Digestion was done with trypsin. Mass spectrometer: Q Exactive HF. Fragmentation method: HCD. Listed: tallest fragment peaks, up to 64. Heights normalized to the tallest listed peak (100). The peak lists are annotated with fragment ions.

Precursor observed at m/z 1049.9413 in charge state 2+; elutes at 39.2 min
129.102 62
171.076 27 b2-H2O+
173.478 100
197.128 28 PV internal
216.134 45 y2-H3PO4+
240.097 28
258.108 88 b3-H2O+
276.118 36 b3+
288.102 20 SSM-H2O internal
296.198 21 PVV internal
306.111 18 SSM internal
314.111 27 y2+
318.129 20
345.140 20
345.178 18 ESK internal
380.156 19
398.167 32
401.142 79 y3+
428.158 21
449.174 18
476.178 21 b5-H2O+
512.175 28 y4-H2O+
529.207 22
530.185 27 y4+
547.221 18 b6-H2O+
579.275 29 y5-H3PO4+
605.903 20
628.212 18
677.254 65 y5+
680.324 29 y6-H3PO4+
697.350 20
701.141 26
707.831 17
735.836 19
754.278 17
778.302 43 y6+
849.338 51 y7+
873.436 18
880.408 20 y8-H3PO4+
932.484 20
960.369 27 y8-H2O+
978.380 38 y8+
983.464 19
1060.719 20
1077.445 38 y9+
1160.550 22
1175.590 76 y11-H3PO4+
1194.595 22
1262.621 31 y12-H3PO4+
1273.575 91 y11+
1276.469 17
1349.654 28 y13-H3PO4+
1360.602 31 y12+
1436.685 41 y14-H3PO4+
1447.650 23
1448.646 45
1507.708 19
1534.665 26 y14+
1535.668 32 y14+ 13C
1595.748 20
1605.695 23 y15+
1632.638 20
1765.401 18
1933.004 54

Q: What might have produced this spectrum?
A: TSSMSASSSPVVEATFESKS[Phospho]
Confidence: 90%

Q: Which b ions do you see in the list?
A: b3.

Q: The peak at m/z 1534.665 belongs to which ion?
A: m/z 1534.665 is y14+: the last 14 residues (SSSPVVEATFESKS), charge 1+.

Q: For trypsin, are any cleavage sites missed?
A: 1 left uncut: after K19.